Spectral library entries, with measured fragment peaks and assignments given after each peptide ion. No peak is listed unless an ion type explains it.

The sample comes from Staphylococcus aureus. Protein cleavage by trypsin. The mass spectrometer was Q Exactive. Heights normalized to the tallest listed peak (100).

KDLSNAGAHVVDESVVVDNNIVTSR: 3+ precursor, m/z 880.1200
228.134/11 "int. NI"
244.129/8 "b2"
363.199/15 "y3"
462.267/16 "y4"
575.350/13 "y5"
595.299/6 "b12-H2O++"
689.392/8 "y6"
757.384/12 "b8"
802.410/9 "b16-H2O++"
803.435/32 "y7"
860.946/6 "b17++"
894.441/29 "b9"
901.435/6 "y8-NH3"
993.509/35 "b10"
1017.531/86 "y9"
1089.551/6 "y21-NH3++"
1092.579/21 "b11"
1116.599/100 "y10"
1207.607/31 "b12"
1215.666/12 "y11"
1302.701/17 "y12"
1336.648/24 "b13"
1405.667/32 "b14-H2O"
1423.679/30 "b14"
1431.733/6 "y13"
1494.758/17 "a15"
1504.735/47 "b15-H2O"
1522.747/35 "b15"
1546.781/13 "y14"
1621.813/40 "b16"
1645.838/8 "y15"
1835.915/86 "b18"
ID confidence: confident, 99%

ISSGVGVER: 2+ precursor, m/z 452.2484
173.128/16 "a2"
175.118/13 "y1"
183.112/4 "b2-H2O"
201.123/17 "b2"
327.166/3 "b4-H2O"
343.184/6 "y7-H2O++"
403.230/4 "y3"
460.250/36 "y4"
559.318/10 "y5"
616.340/18 "y6"
685.359/4 "y7-H2O"
703.372/73 "y7"
772.389/11 "y8-H2O"
790.403/100 "y8"
ID confidence: confident, 99%

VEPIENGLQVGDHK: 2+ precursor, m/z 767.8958
183.149/13 "int. PI-CO"
201.123/7 "a2"
211.144/7 "int. PI"
229.118/6 "b2"
266.160/2 "y2-H2O"
284.171/10 "y2"
326.170/3 "b3"
340.186/6 "int. EPI"
399.197/1 "y3"
438.208/2 "y4-H2O"
454.228/3 "int. PIEN"
456.219/9 "y4"
537.276/1 "y5-H2O"
555.286/6 "y5"
624.336/2 "int. PIENGL"
665.334/2 "y6-H2O"
683.345/6 "y6"
796.429/4 "y7"
834.435/2 "b8-H2O"
853.450/9 "y8"
949.485/1 "y9-H2O"
967.493/16 "y9"
1078.524/9 "y10-H2O"
1096.536/31 "y10"
1209.618/9 "y11"
1288.662/8 "y12-H2O"
1306.670/100 "y12"
1417.708/5 "y13-H2O"
1435.714/1 "y13"
ID confidence: confident, 99%

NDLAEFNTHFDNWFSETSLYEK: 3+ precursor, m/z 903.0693
120.081/13 "imm. F"
129.102/9 "y1-H2O"
136.075/9 "imm. Y"
147.113/11 "y1"
159.091/26 "imm. W"
201.123/8 "int. SL"
202.082/26 "a2"
229.118/10 "int. DL"
230.077/100 "b2"
258.145/12 "y2-H2O"
276.155/14 "y2"
315.166/10 "a3"
325.150/13 "b3-H2O"
343.160/92 "b3"
397.171/9 "b4-NH3"
414.198/17 "b4"
439.218/37 "y3"
552.303/15 "y4"
639.334/20 "y5"
740.382/29 "y6"
869.424/18 "y7"
956.457/83 "y8"
1103.521/52 "y9"
1138.497/10 "y18-H2O++"
1147.503/11 "y18++"
1183.024/27 "y19++"
1189.531/8 "b10"
1239.565/9 "y20++"
1289.600/12 "y10"
1403.651/18 "y11"
1418.593/14 "b12"
1518.671/13 "y12"
1665.744/12 "y13"
1903.861/7 "y15"
2164.958/13 "y17"
2276.989/31 "y18-NH3"
2348.022/13 "y19-NH3"
ID confidence: confident, 99%